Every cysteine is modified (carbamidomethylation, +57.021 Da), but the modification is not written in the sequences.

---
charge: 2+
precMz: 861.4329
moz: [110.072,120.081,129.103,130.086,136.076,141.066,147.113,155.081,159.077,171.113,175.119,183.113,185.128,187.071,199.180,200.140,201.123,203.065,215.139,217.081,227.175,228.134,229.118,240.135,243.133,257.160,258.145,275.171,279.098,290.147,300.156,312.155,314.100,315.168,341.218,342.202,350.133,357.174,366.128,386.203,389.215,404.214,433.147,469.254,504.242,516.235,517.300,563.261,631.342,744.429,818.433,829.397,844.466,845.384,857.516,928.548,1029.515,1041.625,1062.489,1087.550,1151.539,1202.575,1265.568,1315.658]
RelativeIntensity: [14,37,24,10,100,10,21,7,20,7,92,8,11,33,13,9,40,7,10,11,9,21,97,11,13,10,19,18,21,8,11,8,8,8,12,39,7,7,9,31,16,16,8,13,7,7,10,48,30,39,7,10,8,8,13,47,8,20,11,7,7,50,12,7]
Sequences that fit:
* GEYDSEIAILNIEQK - high, 99%
Modifications: none
Monoisotopic mass: 1720.8519 Da
Precursor error: -0.4 ppm
Matched intensity: 39%
Bonds covered: 11 of 14
Neutral mass: 1720.851 Da
Order not shown by the fragments: G1-E2, D4-E6
Annotated peaks:
mz,ion
136.076,immonium Y
928.548,y8
744.429,y6
187.071,b2
386.203,y3-H2O
631.342,y5
129.103,y1-H2O
147.113,y1
1041.625,y9
159.077,a2
258.145,y2-NH3
275.171,y2
404.214,y3
857.516,y7
341.218,internal ILN
130.086,y1-NH3
517.300,y4
257.160,y2-H2O
366.128,internal YDS
350.133,b3
357.174,internal NIE

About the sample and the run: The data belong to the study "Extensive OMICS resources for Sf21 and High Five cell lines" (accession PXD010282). Organisms in this study: Spodoptera frugiperda and Trichoplusia ni. Sample conditions: strain: Sf21; material: cells; extract: tryptic peptides, high pH reversed-phase prefractionated; method: MaxQuant Andromeda peak list, HCD FTMS. Protease used: trypsin. Peaks come from MaxQuant's processed lists, in which most multiply charged fragments are given as 1+.